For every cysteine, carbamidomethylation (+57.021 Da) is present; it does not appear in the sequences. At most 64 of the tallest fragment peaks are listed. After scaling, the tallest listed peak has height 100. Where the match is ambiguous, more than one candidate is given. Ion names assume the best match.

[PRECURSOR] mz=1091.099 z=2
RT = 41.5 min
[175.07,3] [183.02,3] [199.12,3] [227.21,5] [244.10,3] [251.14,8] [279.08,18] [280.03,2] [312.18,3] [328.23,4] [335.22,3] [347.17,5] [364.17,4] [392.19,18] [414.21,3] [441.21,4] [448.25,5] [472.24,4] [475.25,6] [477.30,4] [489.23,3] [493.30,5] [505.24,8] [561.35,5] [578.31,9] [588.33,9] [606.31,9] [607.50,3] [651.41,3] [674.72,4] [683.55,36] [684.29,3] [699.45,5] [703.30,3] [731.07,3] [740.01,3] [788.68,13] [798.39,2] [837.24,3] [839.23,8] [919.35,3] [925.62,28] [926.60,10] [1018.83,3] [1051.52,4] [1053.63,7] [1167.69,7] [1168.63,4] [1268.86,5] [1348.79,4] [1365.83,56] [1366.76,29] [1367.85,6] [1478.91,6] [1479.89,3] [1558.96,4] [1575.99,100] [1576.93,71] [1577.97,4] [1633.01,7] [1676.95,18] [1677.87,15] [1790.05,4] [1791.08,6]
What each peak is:
y1 +R 175.07
y4 +ALI 472.24
y6 +NI 699.45
y8 +PE 925.62
y9 +Q 1053.63
y10 +N 1167.69
y11 +T 1268.86
y12 +P 1365.83
y12++ 683.55
y13 +L 1478.91
y13++ 740.01
y14 +P 1575.99
y14++ 788.68
y15 +T 1676.95
y15++ 839.23
y16 +L 1790.05
b2 +N[+0.9840]Y 279.08
b3 +I 392.19
b4 +L 505.24
b5 +T 606.31
b6 +P 703.30
y12-NH3 1348.79
y14-NH3 1558.96
b5-H2O 588.33
b7-H2O 798.39
a2 251.14
a3 364.17
a4 477.30
a5 578.31
b5 M+1 607.50
y8 M+1 926.60
y10 M+1 1168.63
y12 M+1 1366.76
y13 M+1 1479.89
y14 M+1 1576.93
y15 M+1 1677.87
Best candidate: N[+0.9840]YILTPLPTNQPENIALIR
Certainty: 98%
Modifications: deamidation on N1 | Molecular formula: C99H161N25O30 | Calculated mass: 2180.1841 Da | Share of listed intensity explained: 83% | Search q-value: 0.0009 | Observed mass: 2180.183 Da | Residues the ladder does not order: N1-Y2, P12-E13, N14-I15, A16-I18

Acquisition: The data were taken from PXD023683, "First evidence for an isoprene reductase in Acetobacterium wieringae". Recorded for this sample: organism: enrichment culture (Acetobacterium wieringae and Comamonas sp.); material: cells; medium: H2/bicarbonate minimal medium; treatment: isoprene; time: 10 days. The proteins were cleaved with trypsin. Spectra from Orbitrap Fusion Lumos, fragmentation method HCD. Expect fragment mass errors of up to 0.5 m/z.